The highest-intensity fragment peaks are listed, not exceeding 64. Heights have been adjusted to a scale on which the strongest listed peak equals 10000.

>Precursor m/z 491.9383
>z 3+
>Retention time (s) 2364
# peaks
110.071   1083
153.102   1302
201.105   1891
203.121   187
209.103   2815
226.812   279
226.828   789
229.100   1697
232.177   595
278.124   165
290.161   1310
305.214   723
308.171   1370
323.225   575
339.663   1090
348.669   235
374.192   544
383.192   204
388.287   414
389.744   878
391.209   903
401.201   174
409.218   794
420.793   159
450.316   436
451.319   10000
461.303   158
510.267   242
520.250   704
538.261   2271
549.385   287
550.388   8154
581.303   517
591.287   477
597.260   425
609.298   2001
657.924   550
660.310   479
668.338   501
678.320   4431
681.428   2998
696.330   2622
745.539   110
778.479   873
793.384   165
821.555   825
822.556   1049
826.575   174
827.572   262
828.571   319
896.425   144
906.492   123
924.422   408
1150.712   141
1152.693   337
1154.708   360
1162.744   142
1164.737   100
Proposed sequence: HAVTEASPMVK(+304.21) (0.99)
Modifications: a TMTpro tag on K11 | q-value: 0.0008 | Precursor neutral mass: 1472.793 Da | Order not fixed by the main ion series: H1-A2
Identified fragments: 110.071 is imm(H); 201.105 is int(PM-CO); 209.103 is b2; 229.100 is int(PM); 290.161 is b3-H2O; 305.214 is whole tag; 308.171 is b3; 339.663 is b7-H2O^2; 348.669 is b7^2; 389.744 is y4^2; 391.209 is b4-H2O; 401.201 is int(AVTE); 409.218 is b4; 451.319 is y1; 510.267 is a5; 520.250 is b5-H2O; 538.261 is b5; 550.388 is y2; 581.303 is a6; 591.287 is b6-H2O; 609.298 is b6; 668.338 is a7; 678.320 is b7-H2O; 681.428 is y3; 696.330 is b7; 778.479 is y4; 793.384 is b8; 896.425 is a9; 924.422 is b9

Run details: Enzymatic digestion was performed using trypsin. The spectra were recorded on Orbitrap Fusion Lumos.